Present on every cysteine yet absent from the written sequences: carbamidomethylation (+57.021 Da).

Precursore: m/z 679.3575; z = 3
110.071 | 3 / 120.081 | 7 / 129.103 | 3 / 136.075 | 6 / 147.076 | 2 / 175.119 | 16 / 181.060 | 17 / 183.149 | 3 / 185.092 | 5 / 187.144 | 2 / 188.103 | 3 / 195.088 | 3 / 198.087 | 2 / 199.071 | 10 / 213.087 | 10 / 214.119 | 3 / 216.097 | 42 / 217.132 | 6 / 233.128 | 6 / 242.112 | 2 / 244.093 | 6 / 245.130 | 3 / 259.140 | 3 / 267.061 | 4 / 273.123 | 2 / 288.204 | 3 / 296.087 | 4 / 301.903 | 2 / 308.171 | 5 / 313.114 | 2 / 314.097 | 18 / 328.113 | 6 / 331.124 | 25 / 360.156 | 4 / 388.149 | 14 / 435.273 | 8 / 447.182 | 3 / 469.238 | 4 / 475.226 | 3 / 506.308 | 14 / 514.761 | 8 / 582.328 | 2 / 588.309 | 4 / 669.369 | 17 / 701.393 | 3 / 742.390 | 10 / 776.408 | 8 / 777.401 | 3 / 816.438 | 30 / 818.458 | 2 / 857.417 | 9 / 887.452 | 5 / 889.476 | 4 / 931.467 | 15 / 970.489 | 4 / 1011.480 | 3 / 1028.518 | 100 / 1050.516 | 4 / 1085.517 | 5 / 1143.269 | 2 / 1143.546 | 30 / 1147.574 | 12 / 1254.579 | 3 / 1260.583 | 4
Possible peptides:
- GHIPGSINIPYGELLENGR (0.99)
Molecular formula: C90H142N26O28
Precursor error: +1.0 ppm
Intensity explained: 23%
Precursor neutral mass: 2035.051 Da
Order not fixed by the main ion series: G1-H2, G5-N8, G12-E13, E16-G18
Fragment annotation: H immonium 110.07; Y immonium 136.08; y1 175.12; b2 195.09; internal PGS 242.11; b3 308.17; internal PGSIN 469.24; y4 475.23; internal PGSINI 582.33; y5 588.31; y6 701.39; b8 776.41; y15^2 816.44; y8 887.45; b9 889.48; b18^2 931.47; y9 1050.52; y10 1147.57

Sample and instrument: Digestion was done with trypsin. Fragmentation was carried out by HCD, with Q Exactive as the instrument.